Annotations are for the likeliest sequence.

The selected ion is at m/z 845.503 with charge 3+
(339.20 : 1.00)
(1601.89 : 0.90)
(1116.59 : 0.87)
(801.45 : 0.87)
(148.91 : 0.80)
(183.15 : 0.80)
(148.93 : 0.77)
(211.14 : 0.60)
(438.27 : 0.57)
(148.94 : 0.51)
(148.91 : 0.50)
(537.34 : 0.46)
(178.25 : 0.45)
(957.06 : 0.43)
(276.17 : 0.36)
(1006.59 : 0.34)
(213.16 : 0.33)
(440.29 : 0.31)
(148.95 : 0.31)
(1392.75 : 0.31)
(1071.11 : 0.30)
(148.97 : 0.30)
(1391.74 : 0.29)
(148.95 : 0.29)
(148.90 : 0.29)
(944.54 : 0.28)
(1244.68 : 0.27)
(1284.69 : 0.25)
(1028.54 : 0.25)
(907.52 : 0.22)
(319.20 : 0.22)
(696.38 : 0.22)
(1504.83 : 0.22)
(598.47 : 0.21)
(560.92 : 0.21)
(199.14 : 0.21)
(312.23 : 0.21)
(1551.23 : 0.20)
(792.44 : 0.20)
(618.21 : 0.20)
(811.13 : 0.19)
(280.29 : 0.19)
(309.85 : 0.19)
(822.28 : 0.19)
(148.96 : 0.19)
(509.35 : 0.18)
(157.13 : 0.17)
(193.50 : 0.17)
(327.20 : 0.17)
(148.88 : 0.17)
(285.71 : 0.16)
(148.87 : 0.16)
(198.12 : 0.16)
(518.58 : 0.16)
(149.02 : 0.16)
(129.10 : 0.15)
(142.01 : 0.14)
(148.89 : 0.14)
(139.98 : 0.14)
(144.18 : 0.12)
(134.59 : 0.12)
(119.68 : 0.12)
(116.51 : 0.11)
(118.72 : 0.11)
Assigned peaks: 129.10 = y1-H2O; 157.13 = a2; 312.23 = int VVI; 319.20 = y3; 327.20 = int QVV; 339.20 = int PLQ; 438.27 = int PLQV; 440.29 = int LQVV; 537.34 = int PLQVV; 696.38 = y13++; 792.44 = y15-H2O++; 801.45 = y15++; 907.52 = y17++; 944.54 = y9; 957.06 = y18++; 1006.59 = y19++; 1116.59 = y11; 1244.68 = y12; 1391.74 = y13; 1392.75 = y13 isotope; 1504.83 = y14; 1601.89 = y15
Suggested sequence: IAPLQVVIVPIFKGDEQLAALTAK (90%)
PTMs: none
Formula: C119H200N28O32
Calculated mass: 2533.4883 Da
Share of listed intensity explained: 43%
Backbone bonds with an ion: 10 of 23
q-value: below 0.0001
Protein match: Proline--tRNA ligase (proS, A0A2M8M3A4)
Stretches of unproven order: I1-Q5, I8-V9, G14-D15, E16-L21, T22-K24

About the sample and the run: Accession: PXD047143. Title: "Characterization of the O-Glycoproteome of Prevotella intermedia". The sample was prepared from Prevotella intermedia ATCC 25611 = DSM 20706. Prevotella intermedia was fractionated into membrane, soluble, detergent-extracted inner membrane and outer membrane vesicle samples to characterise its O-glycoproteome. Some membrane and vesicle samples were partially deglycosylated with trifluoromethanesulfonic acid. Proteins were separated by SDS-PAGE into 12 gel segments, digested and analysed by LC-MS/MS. Experimental condition: strain: ATCC 25611. The protease used was trypsin. Note that the instrument was Orbitrap Fusion Lumos.